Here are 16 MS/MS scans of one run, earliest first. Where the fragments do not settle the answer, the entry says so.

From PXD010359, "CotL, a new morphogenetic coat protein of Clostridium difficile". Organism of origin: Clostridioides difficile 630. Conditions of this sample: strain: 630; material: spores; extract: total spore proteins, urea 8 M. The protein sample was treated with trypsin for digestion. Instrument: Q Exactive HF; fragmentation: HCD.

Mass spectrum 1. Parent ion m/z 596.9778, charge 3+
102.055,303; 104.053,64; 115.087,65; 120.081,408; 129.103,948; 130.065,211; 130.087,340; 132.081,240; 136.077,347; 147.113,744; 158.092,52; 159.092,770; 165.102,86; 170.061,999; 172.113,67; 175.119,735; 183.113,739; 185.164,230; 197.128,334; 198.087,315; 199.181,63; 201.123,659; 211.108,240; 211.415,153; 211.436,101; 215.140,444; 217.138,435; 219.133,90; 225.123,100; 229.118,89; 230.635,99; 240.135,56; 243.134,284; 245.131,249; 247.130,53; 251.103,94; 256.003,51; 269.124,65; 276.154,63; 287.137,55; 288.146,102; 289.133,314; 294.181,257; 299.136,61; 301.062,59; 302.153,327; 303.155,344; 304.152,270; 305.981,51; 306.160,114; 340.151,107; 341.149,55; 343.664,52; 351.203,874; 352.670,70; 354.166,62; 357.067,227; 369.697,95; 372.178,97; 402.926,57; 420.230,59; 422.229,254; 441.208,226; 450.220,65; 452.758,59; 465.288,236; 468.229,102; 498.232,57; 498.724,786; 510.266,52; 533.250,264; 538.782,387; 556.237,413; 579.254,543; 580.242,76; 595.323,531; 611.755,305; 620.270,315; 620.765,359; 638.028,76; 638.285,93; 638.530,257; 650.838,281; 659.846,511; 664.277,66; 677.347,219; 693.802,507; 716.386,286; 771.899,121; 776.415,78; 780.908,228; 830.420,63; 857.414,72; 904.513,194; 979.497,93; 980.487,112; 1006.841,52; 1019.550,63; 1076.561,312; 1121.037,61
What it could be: {"EVEIEIGDKVSEK[Carbamidomethyl]EK": "60%", "EVEIEIGDKVSE[Carbamidomethyl]KEK": "15%"}
Assignments (best match):
102.055  a1+
129.103  y1-H2O+
130.087  y1-NH3+
147.113  y1+
201.123  a2+
211.108  b2-H2O+
229.118  b2+
276.154  y2+
340.151  b3-H2O+
354.166  int(EIE-H2O)
372.178  int(EIE)
452.758  y7++
510.266  y8++
538.782  y9++
595.323  y10++
650.838  y11-H2O++
659.846  y11++
677.347  y5+
716.386  y12++
771.899  y13-H2O++
776.415  y6+
780.908  y13++
904.513  y7+
1076.561  y9+

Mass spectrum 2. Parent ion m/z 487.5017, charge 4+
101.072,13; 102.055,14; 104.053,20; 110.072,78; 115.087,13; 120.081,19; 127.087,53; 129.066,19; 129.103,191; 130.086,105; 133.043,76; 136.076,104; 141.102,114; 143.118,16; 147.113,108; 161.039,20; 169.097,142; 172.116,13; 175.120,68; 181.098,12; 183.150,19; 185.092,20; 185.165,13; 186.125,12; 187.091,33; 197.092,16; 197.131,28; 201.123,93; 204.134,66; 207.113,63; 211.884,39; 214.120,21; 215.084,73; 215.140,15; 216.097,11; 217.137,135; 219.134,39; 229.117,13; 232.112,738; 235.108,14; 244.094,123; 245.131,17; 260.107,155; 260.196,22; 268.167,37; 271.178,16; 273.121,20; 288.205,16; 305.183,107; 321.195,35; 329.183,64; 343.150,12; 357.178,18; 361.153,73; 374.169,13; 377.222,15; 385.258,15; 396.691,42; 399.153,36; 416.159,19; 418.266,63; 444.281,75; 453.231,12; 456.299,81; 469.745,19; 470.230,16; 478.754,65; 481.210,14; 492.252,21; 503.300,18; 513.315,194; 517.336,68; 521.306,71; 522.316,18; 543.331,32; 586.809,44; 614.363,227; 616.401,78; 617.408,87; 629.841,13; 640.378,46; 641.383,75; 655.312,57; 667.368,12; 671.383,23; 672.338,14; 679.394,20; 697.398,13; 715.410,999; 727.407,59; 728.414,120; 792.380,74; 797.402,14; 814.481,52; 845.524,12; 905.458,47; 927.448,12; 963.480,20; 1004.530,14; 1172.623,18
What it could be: {"VNTKDNTPAVIHYDMVK selected as M+2": "90%"}
Calculated monoisotopic mass: 1943.9775 Da
Assignments:
104.053  immonium M
110.072  immonium H
129.103  y1-H2O+
130.086  y1-NH3+
136.076  immonium Y
147.113  y1+
186.125  a2+
197.092  b2-NH3+
214.120  b2+
377.222  y3+
396.691  y6++
453.231  y7++
492.252  y4+
586.809  y10++
655.312  y5+
672.338  b6+
792.380  y6+
905.458  y7+
1004.530  y8+
1172.623  y10+

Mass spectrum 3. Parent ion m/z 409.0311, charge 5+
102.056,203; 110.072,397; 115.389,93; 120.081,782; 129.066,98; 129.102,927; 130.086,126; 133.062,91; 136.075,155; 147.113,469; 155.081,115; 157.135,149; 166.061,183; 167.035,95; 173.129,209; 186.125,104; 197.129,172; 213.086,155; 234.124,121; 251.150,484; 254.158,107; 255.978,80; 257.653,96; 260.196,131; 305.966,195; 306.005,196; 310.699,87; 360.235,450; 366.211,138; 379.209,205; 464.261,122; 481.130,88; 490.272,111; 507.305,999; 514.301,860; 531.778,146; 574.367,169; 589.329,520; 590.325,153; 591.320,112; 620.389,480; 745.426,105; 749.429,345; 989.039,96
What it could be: {"VIHNVSKPDTSIELFGRK selected as M+1": "90%"}
Calculated monoisotopic mass: 2039.1164 Da
Assignments:
102.056  immonium E
110.072  immonium H
120.081  immonium F
129.102  y1-H2O+
130.086  y1-NH3+
147.113  y1+
213.086  int(PD)
251.150  int(IH)
254.158  y4++
310.699  y5++
360.235  y3+
366.211  y6-H2O++
464.261  b4+
490.272  y4-NH3+
507.305  y4+
620.389  y5+
749.429  y6+

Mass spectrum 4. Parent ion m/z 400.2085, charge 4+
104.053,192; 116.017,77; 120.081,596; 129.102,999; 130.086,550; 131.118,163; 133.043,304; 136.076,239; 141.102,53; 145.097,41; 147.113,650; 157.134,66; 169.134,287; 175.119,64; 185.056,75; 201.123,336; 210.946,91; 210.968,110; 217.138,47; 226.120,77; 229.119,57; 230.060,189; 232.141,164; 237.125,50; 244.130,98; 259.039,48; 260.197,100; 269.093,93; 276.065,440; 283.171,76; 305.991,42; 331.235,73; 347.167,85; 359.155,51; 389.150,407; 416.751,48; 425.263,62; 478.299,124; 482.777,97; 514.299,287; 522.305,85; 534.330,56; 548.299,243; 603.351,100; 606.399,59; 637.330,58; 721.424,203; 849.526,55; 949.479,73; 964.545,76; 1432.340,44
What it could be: {"IC[Carbamidomethyl]DLMDKDKFAIK selected as M+1": "99%"}
Calculated monoisotopic mass: 1595.8051 Da
Assignments:
104.053  immonium M
120.081  immonium F
129.102  y1-H2O+
130.086  y1-NH3+
133.043  immonium C(cam)
147.113  y1+
201.123  int(DL-CO)
229.119  int(DL)
244.130  int(DK)
260.197  y2+
276.065  int(C[Carbamidomethyl]D)
331.235  y3+
359.155  int(DKD)
389.150  b3+
416.751  y7-NH3++
425.263  y7++
478.299  y4+
482.777  y8++
548.299  y9++
606.399  y5+
721.424  y6+
849.526  y7+
964.545  y8+

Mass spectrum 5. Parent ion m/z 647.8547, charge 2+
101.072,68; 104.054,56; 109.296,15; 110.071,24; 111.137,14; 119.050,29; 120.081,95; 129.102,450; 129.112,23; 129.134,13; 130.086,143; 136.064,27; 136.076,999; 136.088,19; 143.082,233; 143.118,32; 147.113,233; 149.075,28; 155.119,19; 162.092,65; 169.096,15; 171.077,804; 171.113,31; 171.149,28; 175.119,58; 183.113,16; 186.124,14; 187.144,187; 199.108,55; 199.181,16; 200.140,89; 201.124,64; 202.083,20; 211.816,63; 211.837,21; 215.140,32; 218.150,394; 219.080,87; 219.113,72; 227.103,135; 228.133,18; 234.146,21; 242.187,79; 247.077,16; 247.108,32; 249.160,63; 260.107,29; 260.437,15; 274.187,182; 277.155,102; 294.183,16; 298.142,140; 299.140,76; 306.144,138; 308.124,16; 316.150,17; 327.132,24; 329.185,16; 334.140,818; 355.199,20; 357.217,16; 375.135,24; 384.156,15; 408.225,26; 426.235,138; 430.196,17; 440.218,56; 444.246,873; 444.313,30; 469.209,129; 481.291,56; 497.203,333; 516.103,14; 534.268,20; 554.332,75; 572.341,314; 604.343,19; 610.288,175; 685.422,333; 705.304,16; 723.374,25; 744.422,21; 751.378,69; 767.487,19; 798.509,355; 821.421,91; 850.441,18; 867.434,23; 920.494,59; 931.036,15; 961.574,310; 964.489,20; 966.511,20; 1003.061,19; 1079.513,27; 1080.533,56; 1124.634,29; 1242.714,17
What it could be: {"[Delta:H(2)C(2)]-SGYYLLKPEAK": "85%"}
Calculated monoisotopic mass: 1293.6969 Da
Assignments:
129.102  y1-H2O+
130.086  y1-NH3+
136.076  immonium Y
143.082  a2+
147.113  y1+
171.077  b2+
199.108  int(PE-CO)
200.140  y2-H2O+
201.124  y2-NH3+
218.150  y2+
227.103  int(PE)
242.187  int(LK)
249.160  int(YL-CO)
277.155  int(YL)
298.142  int(PEA)
299.140  int(YY-CO)
306.144  a3+
327.132  int(YY)
329.185  y3-H2O+
334.140  b3+
355.199  int(KPE)
384.156  int(GYY)
426.235  b7++
440.218  int(YYL)
444.246  y4+
469.209  a4+
481.291  y8++
497.203  b4+
554.332  y5-H2O+
572.341  y5+
610.288  b5+
685.422  y6+
723.374  b6+
798.509  y7+
961.574  y8+
1124.634  y9+

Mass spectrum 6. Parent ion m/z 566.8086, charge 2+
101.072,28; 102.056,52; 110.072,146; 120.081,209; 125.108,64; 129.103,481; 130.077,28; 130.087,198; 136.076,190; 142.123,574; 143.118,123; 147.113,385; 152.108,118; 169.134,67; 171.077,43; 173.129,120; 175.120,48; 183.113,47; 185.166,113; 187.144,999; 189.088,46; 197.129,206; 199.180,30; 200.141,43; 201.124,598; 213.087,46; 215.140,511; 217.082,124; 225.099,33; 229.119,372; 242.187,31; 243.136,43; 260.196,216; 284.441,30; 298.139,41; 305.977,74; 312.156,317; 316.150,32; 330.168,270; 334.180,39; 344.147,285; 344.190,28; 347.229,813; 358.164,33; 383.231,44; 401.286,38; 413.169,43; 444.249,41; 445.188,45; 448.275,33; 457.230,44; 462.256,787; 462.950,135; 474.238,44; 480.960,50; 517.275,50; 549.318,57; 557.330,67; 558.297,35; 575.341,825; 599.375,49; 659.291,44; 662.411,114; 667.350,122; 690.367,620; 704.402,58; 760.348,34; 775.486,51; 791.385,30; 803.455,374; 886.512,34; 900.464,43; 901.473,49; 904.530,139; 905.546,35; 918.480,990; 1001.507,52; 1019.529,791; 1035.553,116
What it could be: {"ITDIDLN[Deamidated]SIK": "99%"}
Calculated monoisotopic mass: 1131.6023 Da
Assignments:
129.103  y1-H2O+
130.087  y1-NH3+
147.113  y1+
173.129  int(SI-CO)
183.113  int(SI-H2O)
187.144  a2+
189.088  int(TD-CO)
197.129  b2-H2O+
201.124  int(SI)
215.140  b2+
217.082  int(TD)
229.119  int(DI)
242.187  y2-H2O+
260.196  y2+
298.139  int(LN[Deamidated]S-H2O)
312.156  b3-H2O+
316.150  int(LN[Deamidated]S)
330.168  b3+
344.147  int(DID)
347.229  y3+
444.249  y4-H2O+
457.230  int(DIDL)
462.256  y4+
557.330  y5-H2O+
558.297  precursor-NH3++
575.341  y5+
690.367  y6+
803.455  y7+
900.464  y8-H2O+
901.473  y8-H2O+ isotope
918.480  y8+
1019.529  y9+

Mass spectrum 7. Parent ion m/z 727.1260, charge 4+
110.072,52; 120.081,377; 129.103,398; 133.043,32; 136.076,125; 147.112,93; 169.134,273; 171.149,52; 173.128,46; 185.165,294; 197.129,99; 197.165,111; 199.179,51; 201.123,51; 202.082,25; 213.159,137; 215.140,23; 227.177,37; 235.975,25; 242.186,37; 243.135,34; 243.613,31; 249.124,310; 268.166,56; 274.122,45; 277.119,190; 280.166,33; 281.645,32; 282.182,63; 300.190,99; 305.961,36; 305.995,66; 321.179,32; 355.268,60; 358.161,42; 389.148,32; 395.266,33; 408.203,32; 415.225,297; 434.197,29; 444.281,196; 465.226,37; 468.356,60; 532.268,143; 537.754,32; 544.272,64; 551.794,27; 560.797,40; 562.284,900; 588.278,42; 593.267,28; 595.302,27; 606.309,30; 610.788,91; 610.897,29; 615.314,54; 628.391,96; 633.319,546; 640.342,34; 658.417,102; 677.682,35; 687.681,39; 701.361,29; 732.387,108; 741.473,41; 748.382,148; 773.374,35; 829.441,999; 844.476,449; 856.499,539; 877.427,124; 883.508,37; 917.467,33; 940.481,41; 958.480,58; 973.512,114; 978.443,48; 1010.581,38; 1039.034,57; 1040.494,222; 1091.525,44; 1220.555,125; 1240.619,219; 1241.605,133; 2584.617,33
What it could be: {"KLLIC[Carbamidomethyl]IDPGHQGKGDSNLEPVAPGSSSK selected as M+1": "90%", "KLLIC[Carbamidomethyl]IDPGHQGKGDSN[Deamidated]LEPVAPGSSSK": "10%"}
Calculated monoisotopic mass: 2903.4811 Da
Assignments (best match):
110.072  immonium H
129.103  y1-H2O+
133.043  immonium C(cam)
147.112  y1+
169.134  b3-H2O++
197.129  int(PV)
199.179  int(LL-CO)
202.082  int(SN)
215.140  int(LE-CO)
227.177  int(LL)
242.186  b2+
243.135  int(LE)
268.166  int(PVA)
274.122  int(IC[Carbamidomethyl])
281.645  y6++
321.179  y3+
355.268  b3+
389.148  int(C[Carbamidomethyl]ID)
408.203  y4+
415.225  y9++
465.226  y5+
468.356  b4+
544.272  y6-H2O+
562.284  y6+
615.314  y7-H2O+
628.391  b5+
633.319  y7+
732.387  y8+
741.473  b6+
829.441  y9+
856.499  b7+
917.467  b17++
940.481  y10-H2O+
958.480  y10+
1010.581  b9+
1240.619  b24-NH3++

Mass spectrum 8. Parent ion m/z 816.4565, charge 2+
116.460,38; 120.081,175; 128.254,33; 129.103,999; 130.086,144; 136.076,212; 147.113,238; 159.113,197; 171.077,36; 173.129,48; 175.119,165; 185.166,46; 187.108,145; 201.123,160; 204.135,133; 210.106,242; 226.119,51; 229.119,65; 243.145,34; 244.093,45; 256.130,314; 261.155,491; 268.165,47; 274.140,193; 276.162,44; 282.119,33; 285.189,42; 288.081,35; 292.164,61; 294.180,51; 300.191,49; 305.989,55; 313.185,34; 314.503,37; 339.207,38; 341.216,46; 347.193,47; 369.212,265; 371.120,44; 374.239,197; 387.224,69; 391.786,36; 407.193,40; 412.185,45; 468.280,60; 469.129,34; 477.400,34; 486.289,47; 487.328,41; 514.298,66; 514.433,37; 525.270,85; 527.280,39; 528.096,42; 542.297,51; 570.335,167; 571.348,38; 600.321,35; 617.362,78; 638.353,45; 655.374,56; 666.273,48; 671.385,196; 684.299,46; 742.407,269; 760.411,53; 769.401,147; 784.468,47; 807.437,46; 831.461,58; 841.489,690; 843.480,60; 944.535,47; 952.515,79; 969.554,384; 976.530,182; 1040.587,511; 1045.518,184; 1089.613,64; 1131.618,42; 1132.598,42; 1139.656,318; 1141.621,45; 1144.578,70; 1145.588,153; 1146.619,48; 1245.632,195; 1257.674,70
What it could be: {"KGENLISTSDVLIGGK selected as M+1": "99%"}
Calculated monoisotopic mass: 1629.8938 Da
Assignments:
129.103  y1-H2O+
130.086  y1-NH3+
147.113  y1+
187.108  y2-NH3+
204.135  y2+
243.145  y3-H2O+
261.155  y3+
341.216  int(NLI)
374.239  y4+
412.185  b4-NH3+
487.328  y5+
514.298  a5+
525.270  b5-NH3+
542.297  b5+
638.353  b6-NH3+
655.374  b6+
742.407  b7+
807.437  precursor-NH3++
976.530  y10+
1045.518  b10+
1089.613  y11+
1144.578  b11+
1145.588  b11+ isotope
1257.674  b12+

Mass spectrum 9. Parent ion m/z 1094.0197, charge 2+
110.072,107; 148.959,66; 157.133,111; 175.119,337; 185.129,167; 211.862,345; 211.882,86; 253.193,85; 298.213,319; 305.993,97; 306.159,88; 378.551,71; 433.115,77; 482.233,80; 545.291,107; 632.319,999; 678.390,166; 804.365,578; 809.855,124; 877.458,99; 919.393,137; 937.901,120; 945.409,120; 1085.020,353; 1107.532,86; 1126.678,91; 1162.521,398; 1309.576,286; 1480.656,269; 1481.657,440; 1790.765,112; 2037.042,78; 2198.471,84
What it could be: {"ALLVDGHGNFGSVDGDSPAAMR selected as M+1": "90%", "ALLVDGHGN[Deamidated]FGSVDGDSPAAMR": "5%"}
Calculated monoisotopic mass: 2185.0222 Da
Assignments (best match):
110.072  immonium H
157.133  a2+
175.119  y1+
185.129  b2+
298.213  b3+
306.159  y2+
545.291  y5+
632.319  y6+
804.365  y8+
877.458  b9+
919.393  y9+
1085.020  precursor-NH3++
1162.521  y12+
1309.576  y13+
1480.656  y15+
1481.657  y15+ isotope

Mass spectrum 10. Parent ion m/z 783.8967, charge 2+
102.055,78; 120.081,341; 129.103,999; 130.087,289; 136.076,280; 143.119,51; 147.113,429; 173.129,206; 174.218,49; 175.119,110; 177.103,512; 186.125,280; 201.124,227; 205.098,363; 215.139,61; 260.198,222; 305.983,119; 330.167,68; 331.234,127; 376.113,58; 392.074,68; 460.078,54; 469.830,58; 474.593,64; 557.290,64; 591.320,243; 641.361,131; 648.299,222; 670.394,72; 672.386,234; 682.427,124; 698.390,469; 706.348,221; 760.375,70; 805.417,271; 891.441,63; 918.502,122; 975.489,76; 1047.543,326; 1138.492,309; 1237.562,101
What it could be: {"GFEGKELVDMEALK selected as M+1": "99%"}
Calculated monoisotopic mass: 1564.7807 Da
Assignments:
102.055  immonium E
120.081  immonium F
129.103  y1-H2O+
130.087  y1-NH3+
147.113  y1+
177.103  a2+
186.125  int(GK)
205.098  b2+
260.198  y2+
331.234  y3+
591.320  y5+
648.299  b6+
706.348  y6+
805.417  y7+
918.502  y8+
975.489  b9+
1047.543  y9+

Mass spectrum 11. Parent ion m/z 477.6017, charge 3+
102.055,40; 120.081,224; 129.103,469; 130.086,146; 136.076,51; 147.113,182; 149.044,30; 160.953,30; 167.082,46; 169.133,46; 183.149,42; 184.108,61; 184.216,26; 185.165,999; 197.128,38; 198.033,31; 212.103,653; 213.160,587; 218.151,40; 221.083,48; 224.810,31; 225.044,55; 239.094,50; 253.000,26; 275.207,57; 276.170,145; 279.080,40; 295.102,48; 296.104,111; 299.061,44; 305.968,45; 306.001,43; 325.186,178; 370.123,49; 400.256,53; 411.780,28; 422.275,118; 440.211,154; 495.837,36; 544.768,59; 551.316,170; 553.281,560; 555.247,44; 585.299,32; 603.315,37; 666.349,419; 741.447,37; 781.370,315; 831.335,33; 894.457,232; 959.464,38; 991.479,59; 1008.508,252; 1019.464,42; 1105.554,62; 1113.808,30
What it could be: {"LVIPNIDN[Deamidated]EFKK": "99%"}
Calculated monoisotopic mass: 1429.7817 Da
Assignments:
102.055  immonium E
120.081  immonium F
129.103  y1-H2O+
130.086  y1-NH3+
147.113  y1+
184.108  int(PN-CO)
185.165  a2+
212.103  int(PN)
213.160  b2+
275.207  y2+
276.170  int(FK)
325.186  int(IPN)
422.275  y3+
440.211  int(PNID)
544.768  y9-NH3++
551.316  y4+
553.281  y9++
666.349  y5+
781.370  y6+
894.457  y7+
991.479  y8-NH3+
1008.508  y8+
1105.554  y9+

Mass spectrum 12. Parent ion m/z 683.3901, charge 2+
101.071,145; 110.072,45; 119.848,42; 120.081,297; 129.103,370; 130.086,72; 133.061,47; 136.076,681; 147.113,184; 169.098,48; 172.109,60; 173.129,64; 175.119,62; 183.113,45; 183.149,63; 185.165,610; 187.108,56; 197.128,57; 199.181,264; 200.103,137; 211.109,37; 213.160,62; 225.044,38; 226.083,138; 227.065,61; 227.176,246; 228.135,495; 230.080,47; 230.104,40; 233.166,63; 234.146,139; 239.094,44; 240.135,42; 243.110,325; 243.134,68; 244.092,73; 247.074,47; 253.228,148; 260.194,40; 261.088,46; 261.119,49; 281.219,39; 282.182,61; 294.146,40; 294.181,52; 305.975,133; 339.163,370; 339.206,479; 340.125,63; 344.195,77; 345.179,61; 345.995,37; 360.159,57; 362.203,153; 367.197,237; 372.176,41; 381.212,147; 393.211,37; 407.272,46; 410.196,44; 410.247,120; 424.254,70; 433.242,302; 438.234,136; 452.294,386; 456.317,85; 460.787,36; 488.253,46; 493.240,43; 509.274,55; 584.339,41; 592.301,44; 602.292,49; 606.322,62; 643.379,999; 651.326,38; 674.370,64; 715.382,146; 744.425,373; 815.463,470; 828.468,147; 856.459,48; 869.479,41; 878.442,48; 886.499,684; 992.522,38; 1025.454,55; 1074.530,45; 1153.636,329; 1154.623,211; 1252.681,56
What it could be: {"LVD[Dehydrated]GLAATPLAQSK": "85%"}
Calculated monoisotopic mass: 1364.7664 Da
Assignments:
101.071  immonium Q
129.103  y1-H2O+
130.086  y1-NH3+
147.113  y1+
185.165  a2+
213.160  b2+
234.146  y2+
282.182  a3+
339.206  a4+
344.195  y3-H2O+
345.179  y3-NH3+
362.203  y3+
367.197  b4+
433.242  y4+
643.379  y6+
744.425  y7+
815.463  y8+
869.479  y9-NH3+
886.499  y9+
1252.681  y13+

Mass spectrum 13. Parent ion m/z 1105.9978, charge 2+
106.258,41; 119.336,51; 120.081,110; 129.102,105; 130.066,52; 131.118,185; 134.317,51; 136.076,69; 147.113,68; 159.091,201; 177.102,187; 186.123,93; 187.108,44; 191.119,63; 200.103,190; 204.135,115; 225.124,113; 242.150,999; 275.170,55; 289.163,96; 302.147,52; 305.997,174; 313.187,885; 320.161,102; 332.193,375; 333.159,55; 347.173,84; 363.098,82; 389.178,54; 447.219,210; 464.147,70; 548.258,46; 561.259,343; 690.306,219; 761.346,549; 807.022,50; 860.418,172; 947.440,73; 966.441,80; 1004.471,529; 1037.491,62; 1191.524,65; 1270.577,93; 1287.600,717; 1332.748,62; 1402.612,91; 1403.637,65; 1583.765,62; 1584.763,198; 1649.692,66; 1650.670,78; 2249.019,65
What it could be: {"IQAFTSC[Carbamidomethyl]DPWGSVAENDGAGK selected as M+1": "99%"}
Calculated monoisotopic mass: 2208.9746 Da
Assignments:
120.081  immonium F
129.102  y1-H2O+
147.113  y1+
159.091  immonium W
186.123  y2-H2O+
187.108  y2-NH3+
200.103  int(QA)
204.135  y2+
225.124  b2-NH3+
242.150  b2+
275.170  y3+
313.187  b3+
320.161  int(AFT)
332.193  y4+
347.173  int(QAF)
363.098  int(SC[Carbamidomethyl]D)
447.219  y5+
464.147  int(TSC[Carbamidomethyl]D)
561.259  y6+
690.306  y7+
761.346  y8+
860.418  y9+
947.440  y10+
1004.471  y11+
1270.577  y13-NH3+
1287.600  y13+
1402.612  y14+
1649.692  y16+

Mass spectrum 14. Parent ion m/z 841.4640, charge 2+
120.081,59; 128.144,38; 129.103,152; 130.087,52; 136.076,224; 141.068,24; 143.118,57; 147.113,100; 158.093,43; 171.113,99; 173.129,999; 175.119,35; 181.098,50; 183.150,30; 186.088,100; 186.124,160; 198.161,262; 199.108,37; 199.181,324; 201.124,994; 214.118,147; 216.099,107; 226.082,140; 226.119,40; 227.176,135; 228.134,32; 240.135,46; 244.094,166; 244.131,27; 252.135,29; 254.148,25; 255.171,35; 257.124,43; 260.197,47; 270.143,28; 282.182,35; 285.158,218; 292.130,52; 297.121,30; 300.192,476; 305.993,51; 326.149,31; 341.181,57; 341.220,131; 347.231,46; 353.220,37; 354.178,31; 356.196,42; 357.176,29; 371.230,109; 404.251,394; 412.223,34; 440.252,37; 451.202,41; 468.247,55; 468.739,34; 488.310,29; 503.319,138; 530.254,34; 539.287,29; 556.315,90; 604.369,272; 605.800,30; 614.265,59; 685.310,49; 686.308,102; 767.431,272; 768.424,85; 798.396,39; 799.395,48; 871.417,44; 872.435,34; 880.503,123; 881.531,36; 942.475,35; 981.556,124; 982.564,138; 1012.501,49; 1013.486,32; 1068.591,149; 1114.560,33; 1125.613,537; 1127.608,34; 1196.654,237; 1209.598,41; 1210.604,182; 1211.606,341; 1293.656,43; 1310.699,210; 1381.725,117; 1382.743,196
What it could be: {"SIVANAGSTLYTVGSIK selected as M+1": "99%"}
Calculated monoisotopic mass: 1679.9094 Da
Assignments:
129.103  y1-H2O+
130.087  y1-NH3+
136.076  immonium Y
143.118  int(VA-CO)
147.113  y1+
158.093  int(AN-CO)
171.113  int(VA)
173.129  a2+
186.088  int(AN)
201.124  b2+
216.099  int(AGS)
226.119  int(VGS-H2O)
244.131  int(VGS)
257.124  int(ANA)
260.197  y2+
282.182  b3-H2O+
285.158  int(VAN)
300.192  b3+
347.231  y3+
353.220  b4-H2O+
356.196  int(VANA)
371.230  b4+
404.251  y4+
468.247  b5-NH3+
503.319  y5+
539.287  b6-NH3+
556.315  b6+
604.369  y6+
767.431  y7+
880.503  y8+
981.556  y9+
982.564  y9+ isotope
1068.591  y10+
1125.613  y11+
1196.654  y12+
1293.656  y13-NH3+
1310.699  y13+
1381.725  y14+

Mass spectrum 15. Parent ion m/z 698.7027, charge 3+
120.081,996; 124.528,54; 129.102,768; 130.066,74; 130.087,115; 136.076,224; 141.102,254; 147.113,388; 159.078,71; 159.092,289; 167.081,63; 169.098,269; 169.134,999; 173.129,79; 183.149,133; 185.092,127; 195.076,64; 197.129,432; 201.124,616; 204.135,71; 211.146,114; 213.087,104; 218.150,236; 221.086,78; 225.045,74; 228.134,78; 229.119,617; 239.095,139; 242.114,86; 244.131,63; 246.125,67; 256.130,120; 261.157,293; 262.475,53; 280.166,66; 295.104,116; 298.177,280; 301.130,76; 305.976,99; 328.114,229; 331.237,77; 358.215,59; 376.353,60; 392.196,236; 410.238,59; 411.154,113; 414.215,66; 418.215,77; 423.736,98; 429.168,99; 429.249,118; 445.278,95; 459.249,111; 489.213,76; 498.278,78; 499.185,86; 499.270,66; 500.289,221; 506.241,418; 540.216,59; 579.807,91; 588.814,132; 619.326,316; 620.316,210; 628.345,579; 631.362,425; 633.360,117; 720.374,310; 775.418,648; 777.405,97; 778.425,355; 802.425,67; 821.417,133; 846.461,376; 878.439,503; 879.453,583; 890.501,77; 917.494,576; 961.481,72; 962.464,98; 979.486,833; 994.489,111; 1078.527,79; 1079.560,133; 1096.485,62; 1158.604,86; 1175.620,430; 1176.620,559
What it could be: {"KMSAPIFAAPVTGTTLNMGGK selected as M+2": "99%"}
Calculated monoisotopic mass: 2091.0857 Da
Assignments:
120.081  immonium F
129.102  y1-H2O+
130.087  y1-NH3+
141.102  int(AP-CO)
147.113  y1+
159.078  int(SA)
169.098  int(AP)
169.134  int(PV-CO)
173.129  int(VT-CO)
183.149  int(PI-CO)
197.129  int(PV)
201.124  int(VT)
204.135  y2+
211.146  int(PI)
228.134  int(LN)
244.131  y3-NH3+
256.130  int(SAP)
261.157  y3+
280.166  int(PVT-H2O)
298.177  int(PVT)
358.215  int(PIF)
392.196  y4+
418.215  b4+
423.736  b8++
429.249  int(APIF)
459.249  b9++
489.213  y5-NH3+
499.270  b10-NH3++
500.289  int(PIFAA)
506.241  y5+
619.326  y6+
628.345  b6+
720.374  y7+
775.418  b7+
821.417  y8+
846.461  b8+
878.439  y9+
917.494  b9+
961.481  y10-H2O+
962.464  y10-NH3+
979.486  y10+
1158.604  y12-NH3+
1175.620  y12+
1176.620  y12+ isotope

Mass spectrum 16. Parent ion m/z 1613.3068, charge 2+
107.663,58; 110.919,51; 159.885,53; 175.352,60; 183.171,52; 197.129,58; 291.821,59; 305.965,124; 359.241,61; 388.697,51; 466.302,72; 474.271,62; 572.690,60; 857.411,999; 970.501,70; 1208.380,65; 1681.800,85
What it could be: {"LGIPVVGIVDTNC[Carbamidomethyl]DPEQLDFAIPGNDDAIR selected as M+2": "60%"}
Assignments:
197.129  int(PV)
359.241  y3+
466.302  int(PVVGI)
474.271  y4+
857.411  y8+
970.501  y9+